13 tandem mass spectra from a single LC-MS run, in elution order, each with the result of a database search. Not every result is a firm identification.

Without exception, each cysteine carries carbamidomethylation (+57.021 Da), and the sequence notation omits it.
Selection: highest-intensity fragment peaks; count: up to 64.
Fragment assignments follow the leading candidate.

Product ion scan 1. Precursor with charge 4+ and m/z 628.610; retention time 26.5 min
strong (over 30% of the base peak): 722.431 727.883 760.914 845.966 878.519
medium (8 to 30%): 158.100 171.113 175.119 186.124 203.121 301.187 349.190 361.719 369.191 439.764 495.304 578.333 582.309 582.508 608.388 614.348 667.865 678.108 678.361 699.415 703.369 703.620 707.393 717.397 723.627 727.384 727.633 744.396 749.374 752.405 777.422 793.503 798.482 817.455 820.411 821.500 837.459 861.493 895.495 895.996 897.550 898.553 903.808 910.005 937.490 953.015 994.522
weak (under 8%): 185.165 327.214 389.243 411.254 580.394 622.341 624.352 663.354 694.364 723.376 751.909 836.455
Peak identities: y3 at 349.190; y5 at 578.333; y7 at 777.422; y12++ at 624.352; y13++ at 667.865; y14++ at 717.397; y15++ at 760.914; y16++ at 817.455; y17++ at 845.966; y18++ at 895.495; b2 at 171.113; b3 at 327.214; b5 at 495.304; b6 at 608.388; b7 at 722.431; b7++ at 361.719; b8 at 821.500; b8++ at 411.254; b9 at 878.519; b9++ at 439.764; y15-H2O++ at 751.909; y15-NH3++ at 752.405; y17-NH3++ at 837.459; b9-NH3 at 861.493; a6 at 580.394; a8 at 793.503; internal TKA at 301.187; y18++ isotope at 895.996
Sequences that fit:
1. GIRPAINVGLSVSRVGSAAQTKAMK | 99%
Intensity explained: 57% | Bonds covered: 14 of 24 | Protein: ATP synthase subunit alpha, mitochondrial (blw, P35381)

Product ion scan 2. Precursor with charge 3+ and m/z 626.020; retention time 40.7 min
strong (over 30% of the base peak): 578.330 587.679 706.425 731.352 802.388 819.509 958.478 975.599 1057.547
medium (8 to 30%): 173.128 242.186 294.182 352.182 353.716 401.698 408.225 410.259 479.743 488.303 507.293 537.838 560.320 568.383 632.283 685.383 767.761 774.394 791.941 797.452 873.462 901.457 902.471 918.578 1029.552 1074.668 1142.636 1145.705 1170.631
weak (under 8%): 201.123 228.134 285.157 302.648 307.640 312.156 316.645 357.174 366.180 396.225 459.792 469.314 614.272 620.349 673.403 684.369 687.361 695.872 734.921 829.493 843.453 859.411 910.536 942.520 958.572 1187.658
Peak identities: y2 at 294.182; y3 at 408.225; y4 at 507.293; y5 at 578.330; y6 at 706.425; y6++ at 353.716; y7 at 819.509; y7++ at 410.259; y8 at 918.578; y8++ at 459.792; y9 at 975.599; y9++ at 488.303; y10 at 1074.668; y10++ at 537.838; y11 at 1145.705; y16+++ at 587.679; b5 at 632.283; b5++ at 316.645; b6 at 731.352; b6++ at 366.180; b7 at 802.388; b7++ at 401.698; b8 at 901.457; b9 at 958.478; b9++ at 479.743; b10 at 1057.547; b11 at 1170.631; b13++ at 685.383; b14++ at 734.921; b15++ at 791.941; y9-NH3 at 958.572; b5-H2O at 614.272; b5-H2O++ at 307.640; b6-H2O++ at 357.174; a7 at 774.394; a8 at 873.462; a10 at 1029.552; a11 at 1142.636; prec-NH3+++ at 620.349; internal TV-CO at 173.128; internal TV at 201.123; internal AVG at 228.134; internal IK at 242.186; internal AVN at 285.157
Sequences that fit:
1. DMRQTVAVGVIKAVNFK | 99%
Intensity explained: 88% | Bonds covered: 12 of 16 | Protein: Elongation factor 1-alpha 1 (eEF1alpha1, P08736)

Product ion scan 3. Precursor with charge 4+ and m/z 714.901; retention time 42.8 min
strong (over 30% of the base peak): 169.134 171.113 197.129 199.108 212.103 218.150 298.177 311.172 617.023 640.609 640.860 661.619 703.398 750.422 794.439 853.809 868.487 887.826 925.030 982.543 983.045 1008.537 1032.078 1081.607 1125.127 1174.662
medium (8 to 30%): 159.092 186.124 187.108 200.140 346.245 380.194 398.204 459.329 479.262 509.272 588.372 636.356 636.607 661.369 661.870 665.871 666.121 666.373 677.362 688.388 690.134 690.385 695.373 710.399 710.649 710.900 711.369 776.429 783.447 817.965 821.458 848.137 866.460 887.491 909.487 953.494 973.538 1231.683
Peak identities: y2 at 218.150; y3 at 346.245; y4 at 459.329; y5 at 588.372; y6 at 703.398; y7 at 866.460; y8 at 953.494; y13++ at 690.385; y15++ at 817.965; y16++ at 868.487; y17++ at 925.030; y17+++ at 617.023; y18++ at 982.543; y19++ at 1032.078; y19+++ at 688.388; y20++ at 1081.607; y21++ at 1125.127; y21+++ at 750.422; y22++ at 1174.662; y22+++ at 783.447; y23++ at 1231.683; y23+++ at 821.458; y24+++ at 853.809; y24++++ at 640.609; y25+++ at 887.491; y25++++ at 665.871; y26++++ at 690.134; b2 at 197.129; b3 at 298.177; b5 at 509.272; b7 at 695.373; b8 at 794.439; b10 at 1008.537; y2-H2O at 200.140; y18-H2O++ at 973.538; b7-H2O at 677.362; b8-H2O at 776.429; a2 at 169.134; prec-H2O++++ at 710.399; prec-NH3++++ at 710.649; internal LG at 171.113; internal GK at 186.124; internal VS at 187.108; internal PT at 199.108; internal PN at 212.103; internal PNV at 311.172; internal PNVS at 398.204; y24++++ isotope at 640.860; y25++++ isotope at 666.121; y25++++ 2nd isotope at 666.373; prec-NH3++++ isotope at 710.900; y25+++ isotope at 887.826; y18++ isotope at 983.045
Sequences that fit:
1. VPTPNVSVVDLTVRLGKGASYDEIKAK | 95%
2. PVTPNVSVVDLTVRLGKGASYDEIKAK | 5%
Intensity explained: 90% | Bonds covered: 20 of 26 | Protein: Glyceraldehyde-3-phosphate dehydrogenase 2 (Gapdh2, P07487)

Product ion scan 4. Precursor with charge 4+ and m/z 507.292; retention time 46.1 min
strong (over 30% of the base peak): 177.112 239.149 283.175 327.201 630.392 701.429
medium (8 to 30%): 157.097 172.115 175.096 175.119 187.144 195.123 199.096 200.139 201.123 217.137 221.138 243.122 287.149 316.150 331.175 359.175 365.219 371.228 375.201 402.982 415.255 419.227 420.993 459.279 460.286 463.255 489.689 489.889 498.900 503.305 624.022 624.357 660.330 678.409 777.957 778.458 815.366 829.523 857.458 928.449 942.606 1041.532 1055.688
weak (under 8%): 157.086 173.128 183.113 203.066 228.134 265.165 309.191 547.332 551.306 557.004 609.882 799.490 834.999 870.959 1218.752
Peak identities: y1 at 175.119; y4 at 460.286; y6 at 630.392; y7 at 701.429; y8 at 829.523; y9 at 942.606; y10 at 1055.688; y11 at 1218.752; y11++ at 609.882; y12++ at 678.409; y14++ at 777.957; y17+++ at 624.022; b2 at 157.097; internal SDL at 316.150; y17+++ isotope at 624.357; y14++ isotope at 778.458
Sequences that fit:
1. GVSDLAQHYLLKAGITAIR | 99%
Intensity explained: 25% | Bonds covered: 11 of 18 | Protein: T-complex protein 1 subunit gamma (CCT3, P48605)

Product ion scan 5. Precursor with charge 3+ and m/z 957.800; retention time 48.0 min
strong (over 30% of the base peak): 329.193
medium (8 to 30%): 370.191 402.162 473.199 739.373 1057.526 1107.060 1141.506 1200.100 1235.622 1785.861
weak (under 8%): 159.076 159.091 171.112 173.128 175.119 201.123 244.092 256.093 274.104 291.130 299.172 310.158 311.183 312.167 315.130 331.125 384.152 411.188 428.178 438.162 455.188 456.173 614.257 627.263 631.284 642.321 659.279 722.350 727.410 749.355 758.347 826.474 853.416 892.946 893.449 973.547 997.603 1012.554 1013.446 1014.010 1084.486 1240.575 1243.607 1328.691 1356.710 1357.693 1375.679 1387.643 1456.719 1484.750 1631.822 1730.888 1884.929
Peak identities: y1 at 175.119; y3 at 329.193; y6 at 642.321; y7 at 739.373; y7++ at 370.191; y8 at 853.416; y9 at 1013.446; y10 at 1084.486; y11 at 1141.506; y12 at 1240.575; y13 at 1387.643; y16++ at 892.946; y18++ at 1014.010; y19++ at 1057.526; y20++ at 1107.060; y21++ at 1200.100; y22++ at 1235.622; b2 at 159.076; b3 at 274.104; b4 at 402.162; b5 at 473.199; b6 at 659.279; b7 at 758.347; b11 at 1243.607; b13 at 1484.750; b14 at 1631.822; b15 at 1730.888; y3-H2O at 311.183; y3-NH3 at 312.167; y7-NH3 at 722.350; y14-H2O++ at 749.355; b3-H2O at 256.093; b4-H2O at 384.152; b5-H2O at 455.188; b5-NH3 at 456.173; a6 at 631.284; internal SL-CO at 173.128; internal SL at 201.123; internal DQ at 244.092; internal DQA at 315.130; internal SDQ at 331.125; internal PPTD at 411.188; W immonium at 159.091; y16++ isotope at 893.449
Sequences that fit:
1. ASDQAWVSLERIQFVGACNPPTDPGR | 99%
Intensity explained: 84% | Bonds covered: 19 of 25 | Protein: Dynein heavy chain, cytoplasmic (Dhc64C, P37276)

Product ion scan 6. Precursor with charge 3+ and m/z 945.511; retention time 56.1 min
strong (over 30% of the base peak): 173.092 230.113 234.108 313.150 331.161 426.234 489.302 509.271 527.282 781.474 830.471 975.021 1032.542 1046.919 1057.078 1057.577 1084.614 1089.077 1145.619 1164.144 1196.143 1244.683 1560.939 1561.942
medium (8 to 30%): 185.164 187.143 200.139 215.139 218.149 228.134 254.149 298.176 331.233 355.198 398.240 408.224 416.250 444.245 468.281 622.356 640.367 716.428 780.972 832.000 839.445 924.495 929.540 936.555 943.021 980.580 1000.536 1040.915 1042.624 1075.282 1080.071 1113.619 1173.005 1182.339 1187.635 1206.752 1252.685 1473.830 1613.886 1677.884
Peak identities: y2 at 218.149; y3 at 331.233; y5 at 489.302; y7 at 716.428; y8 at 830.471; y9 at 929.540; y10 at 1042.624; y12 at 1244.683; y14 at 1473.830; y18++ at 924.495; y19++ at 975.021; y20++ at 1032.542; y21++ at 1089.077; y22++ at 1145.619; y23++ at 1196.143; y24++ at 1252.685; b2 at 173.092; b3 at 230.113; b4 at 331.161; b5 at 444.245; b17 at 1677.884; b17++ at 839.445; y2-H2O at 200.139; y16-CH4SO at 1613.886; y19-CH4SO++ at 943.021; y20-CH4SO++ at 1000.536; y21-CH4SO++ at 1057.078; y21-H2O++ at 1080.071; y22-CH4SO++ at 1113.619; y23-CH4SO++ at 1164.144; y23-NH3++ at 1187.635; b4-H2O at 313.150; b5-H2O at 426.234; b6-H2O at 527.282; b7-H2O at 640.367; a5 at 416.250; internal TL-CO at 187.143; internal TL at 215.139; internal NL at 228.134; y21-CH4SO++ isotope at 1057.577
Sequences that fit:
1. TAGTLTIIDTGIGM(+15.99)TKSDLVNNLGTIAK | 99%
Intensity explained: 67% | Bonds covered: 19 of 27 | Protein: Heat shock protein 83 (Hsp83, P02828)

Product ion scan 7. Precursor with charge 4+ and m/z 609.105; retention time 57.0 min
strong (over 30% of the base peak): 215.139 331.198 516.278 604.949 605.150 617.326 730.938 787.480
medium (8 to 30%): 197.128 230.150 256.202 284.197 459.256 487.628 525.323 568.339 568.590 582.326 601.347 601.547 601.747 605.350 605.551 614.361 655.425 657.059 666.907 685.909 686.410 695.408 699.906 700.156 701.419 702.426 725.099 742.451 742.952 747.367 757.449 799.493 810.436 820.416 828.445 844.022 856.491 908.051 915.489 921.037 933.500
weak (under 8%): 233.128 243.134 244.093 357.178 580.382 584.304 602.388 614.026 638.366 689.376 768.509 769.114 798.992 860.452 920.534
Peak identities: y10++ at 602.388; y11++ at 666.907; y12++ at 702.426; y13++ at 730.938; y13+++ at 487.628; y14++ at 787.480; y14+++ at 525.323; y15++ at 844.022; y16++ at 908.051; y19+++ at 701.419; y20+++ at 725.099; y21+++ at 757.449; y21++++ at 568.339; b7 at 747.367; b8 at 860.452; a2 at 233.128; internal ILG at 284.197; internal PAST at 357.178; internal PASTVQ at 584.304; y21++++ isotope at 568.590
Sequences that fit:
1. YPASTVQILGAEKALFRALKTR | 90%
Intensity explained: 38% | Bonds covered: 10 of 21 | Protein: Nucleolar protein 56 (Nop56, Q8IGT5)

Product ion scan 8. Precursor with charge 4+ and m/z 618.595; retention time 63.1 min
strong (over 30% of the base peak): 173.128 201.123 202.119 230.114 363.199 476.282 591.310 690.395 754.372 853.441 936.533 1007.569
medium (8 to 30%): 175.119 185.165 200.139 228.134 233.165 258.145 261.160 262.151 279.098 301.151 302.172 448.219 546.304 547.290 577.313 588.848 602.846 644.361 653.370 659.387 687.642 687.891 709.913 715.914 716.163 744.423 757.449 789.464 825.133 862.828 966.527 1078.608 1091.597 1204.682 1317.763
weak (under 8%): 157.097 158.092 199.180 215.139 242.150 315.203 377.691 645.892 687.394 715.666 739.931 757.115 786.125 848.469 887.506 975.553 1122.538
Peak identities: y1 at 175.119; y2 at 262.151; y3 at 363.199; y4 at 476.282; y5 at 591.310; y6 at 754.372; y6++ at 377.691; y7 at 853.441; y8 at 966.527; b2 at 201.123; b3 at 302.172; y1-NH3 at 158.092; y13-H2O++ at 687.394; b14-H2O++ at 744.423; a2 at 173.128; internal ALG at 242.150
Sequences that fit:
1. SLTPSFYRKALGAILVYDITSR | 90%
Intensity explained: 38% | Bonds covered: 10 of 21 | Protein: GH11193p (Rab18, Q9W4A0)

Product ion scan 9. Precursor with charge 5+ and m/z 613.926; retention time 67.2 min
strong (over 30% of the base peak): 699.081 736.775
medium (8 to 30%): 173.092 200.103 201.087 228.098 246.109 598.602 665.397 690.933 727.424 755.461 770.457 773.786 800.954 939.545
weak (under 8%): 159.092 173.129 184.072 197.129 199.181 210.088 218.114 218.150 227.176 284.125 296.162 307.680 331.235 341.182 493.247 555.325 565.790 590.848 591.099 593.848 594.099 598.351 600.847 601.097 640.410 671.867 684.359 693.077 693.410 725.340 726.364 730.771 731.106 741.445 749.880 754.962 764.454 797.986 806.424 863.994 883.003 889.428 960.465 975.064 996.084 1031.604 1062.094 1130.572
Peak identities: y5 at 555.325; y13++ at 727.424; y14++ at 800.954; b3 at 296.162; a2 at 197.129
Sequences that fit:
1. (-17.03)-QLAQYHSKDPSNLFMVRIAQSLTHLGK | 60%
2. another sequence or form | 40%
Probably mixed in: WSLLLVGIAYGAAHQSR/3 at m/z 614.67, with y7 at 726.364; y8 at 889.428; y9 at 960.465; y11 at 1130.572

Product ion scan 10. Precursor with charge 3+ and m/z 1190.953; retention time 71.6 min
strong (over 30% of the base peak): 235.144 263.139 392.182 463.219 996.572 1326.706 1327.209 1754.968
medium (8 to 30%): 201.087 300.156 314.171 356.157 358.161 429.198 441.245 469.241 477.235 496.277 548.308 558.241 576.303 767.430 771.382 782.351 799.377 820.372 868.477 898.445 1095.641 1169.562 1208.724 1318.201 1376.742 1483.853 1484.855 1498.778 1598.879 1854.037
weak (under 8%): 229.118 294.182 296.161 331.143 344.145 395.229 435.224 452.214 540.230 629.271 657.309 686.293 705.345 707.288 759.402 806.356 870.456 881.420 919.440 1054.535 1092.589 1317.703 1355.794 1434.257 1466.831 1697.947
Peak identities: y2 at 294.182; y3 at 395.229; y4 at 496.277; y7 at 767.430; y8 at 868.477; y9 at 996.572; y10 at 1095.641; y11 at 1208.724; y12 at 1355.794; y13 at 1483.853; y14 at 1598.879; y15 at 1697.947; y16 at 1754.968; y17 at 1854.037; y20++ at 1092.589; y25++ at 1326.706; b2 at 263.139; b3 at 392.182; b4 at 463.219; b5 at 576.303; b6 at 705.345; b7 at 820.372; b8 at 919.440; y13-NH3 at 1466.831; y25-H2O++ at 1317.703; y25-NH3++ at 1318.201; a2 at 235.144; a4 at 435.224; a5 at 548.308; internal EA at 201.087; internal VE at 229.118; internal EAI-H2O at 296.161; internal VEA at 300.156; internal EAI at 314.171; internal ICG at 331.143; internal EDV at 344.145; internal PSGN at 356.157; internal IED at 358.161; internal AIED at 429.198; internal PSGNI at 469.241; internal PSGNIC at 629.271; y25++ isotope at 1327.209; y13 isotope at 1484.855
Sequences that fit:
1. YVEAIEDVPSGNICGLVGVDQFLVKTGTITTFK | 99%
Intensity explained: 80% | Bonds covered: 22 of 32 | Protein: Eukaryotic translation elongation factor 2 (eEF2, P13060)

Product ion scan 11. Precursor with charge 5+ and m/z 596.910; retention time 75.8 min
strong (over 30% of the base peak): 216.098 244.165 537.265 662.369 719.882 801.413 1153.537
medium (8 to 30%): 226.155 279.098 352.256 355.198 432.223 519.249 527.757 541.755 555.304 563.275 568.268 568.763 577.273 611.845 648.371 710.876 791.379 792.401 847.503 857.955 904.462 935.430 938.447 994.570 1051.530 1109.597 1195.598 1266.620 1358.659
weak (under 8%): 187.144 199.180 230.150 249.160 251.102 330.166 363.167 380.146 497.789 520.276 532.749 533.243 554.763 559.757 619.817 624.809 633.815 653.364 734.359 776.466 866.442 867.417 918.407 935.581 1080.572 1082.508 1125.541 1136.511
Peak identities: y2 at 244.165; y4 at 520.276; y5 at 648.371; y6 at 776.466; y7 at 847.503; y8 at 994.570; y8++ at 497.789; y9 at 1109.597; y9++ at 555.304; y10++ at 611.845; y11++ at 662.369; y12++ at 719.882; y13++ at 801.413; y14++ at 857.955; b2 at 216.098; b3 at 363.167; b10 at 935.430; b11 at 1082.508; b11++ at 541.755; b12 at 1153.537; b12++ at 577.273; b13 at 1266.620; b13++ at 633.815; y2-H2O at 226.155; y3-H2O at 355.198; y11-H2O++ at 653.364; y12-H2O++ at 710.876; y13-H2O++ at 792.401; b10-NH3 at 918.407; b11-H2O++ at 532.749; b11-NH3++ at 533.243; b12-NH3 at 1136.511; b12-H2O++ at 568.268; b12-NH3++ at 568.763; b13-H2O++ at 624.809; a12 at 1125.541; internal YD-CO at 251.102; internal YD at 279.098; internal DTL at 330.166; internal YDT at 380.146
Sequences that fit:
1. TNFGGGRSTGFALIYDTLDFAKKFEPK | 99%
Intensity explained: 72% | Bonds covered: 17 of 26 | Protein: 40S ribosomal protein S24 (RpS24, Q9W229)

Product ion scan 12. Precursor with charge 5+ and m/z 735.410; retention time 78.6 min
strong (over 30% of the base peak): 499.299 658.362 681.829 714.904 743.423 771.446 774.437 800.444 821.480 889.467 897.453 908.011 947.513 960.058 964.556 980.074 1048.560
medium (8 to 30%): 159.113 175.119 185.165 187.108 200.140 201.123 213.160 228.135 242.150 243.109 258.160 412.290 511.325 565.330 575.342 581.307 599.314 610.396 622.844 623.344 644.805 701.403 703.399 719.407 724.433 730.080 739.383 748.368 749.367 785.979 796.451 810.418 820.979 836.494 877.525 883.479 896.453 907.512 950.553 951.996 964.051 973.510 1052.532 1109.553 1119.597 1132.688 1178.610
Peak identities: y5 at 575.342; y6 at 703.399; y7 at 774.437; y8 at 889.467; y9 at 1052.532; y10 at 1109.553; b11++ at 565.330; b12++ at 622.844; b13++ at 658.362; b14++ at 714.904; b15++ at 771.446; b16++ at 820.979; b17++ at 877.525; b22++ at 1132.688; y18-NH3++ at 951.996; internal PKTLA at 511.325; internal PKTLAV at 610.396; b12++ isotope at 623.344; b16++ isotope at 821.480
Sequences that fit:
1. GKSRLAVQAFADALLVIPKTLAVNSGYDAQDTIVK | 90%
Intensity explained: 33% | Bonds covered: 14 of 34 | Protein: Chaperonin containing TCP1 subunit 6 (CCT6, Q9VXQ5)

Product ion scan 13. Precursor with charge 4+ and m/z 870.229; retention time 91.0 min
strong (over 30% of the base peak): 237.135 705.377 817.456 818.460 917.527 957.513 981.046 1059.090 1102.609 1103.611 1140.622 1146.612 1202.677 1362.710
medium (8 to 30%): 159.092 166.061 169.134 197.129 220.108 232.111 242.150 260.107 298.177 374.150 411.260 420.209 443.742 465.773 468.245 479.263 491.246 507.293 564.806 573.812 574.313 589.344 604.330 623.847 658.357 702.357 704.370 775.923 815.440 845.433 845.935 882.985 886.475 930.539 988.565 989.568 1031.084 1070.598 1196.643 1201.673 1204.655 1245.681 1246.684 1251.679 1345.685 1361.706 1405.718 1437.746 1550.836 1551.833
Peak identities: y11 at 1251.679; y13 at 1437.746; y14 at 1550.836; y14++ at 775.923; y16++ at 882.985; y18++ at 981.046; y20++ at 1059.090; y21++ at 1140.622; y22++ at 1204.655; b7 at 702.357; b8 at 815.440; b9 at 886.475; b9++ at 443.742; b10 at 957.513; b10++ at 479.263; b11 at 1070.598; b13 at 1361.706; y12-H2O at 1362.710; internal PVT at 298.177; internal PVTL at 411.260; W immonium at 159.092; y14 isotope at 1551.833
Sequences that fit:
1. GTGKWTAIAALQYGVPVTLIGEAVFSRCLSALK | 90%
Intensity explained: 33% | Bonds covered: 12 of 32 | Protein: 6-phosphogluconate dehydrogenase, decarboxylating (Pgd, P41572)
Probably mixed in: VHPALADLLTDVCVNAVLTIASADK/3 at m/z 869.47, with b2 at 237.135; y4 at 420.209; y5 at 491.246; b6 at 589.344; y6 at 604.330; b7 at 704.370; y7 at 705.377; b8 at 817.456; y8 at 818.460; y9 at 917.527; b9 at 930.539; y10 at 988.565; y11 at 1102.609; b11 at 1146.612; y12 at 1201.673; b12 at 1245.681; b13 at 1405.718

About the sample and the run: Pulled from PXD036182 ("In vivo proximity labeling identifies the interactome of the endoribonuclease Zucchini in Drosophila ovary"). Source organism: Drosophila melanogaster. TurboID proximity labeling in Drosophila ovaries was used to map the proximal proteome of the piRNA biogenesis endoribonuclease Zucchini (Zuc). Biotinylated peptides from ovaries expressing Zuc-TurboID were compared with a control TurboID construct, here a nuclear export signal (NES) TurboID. Digest: trypsin. Recorded with HCD fragmentation (instrument: Orbitrap Eclipse).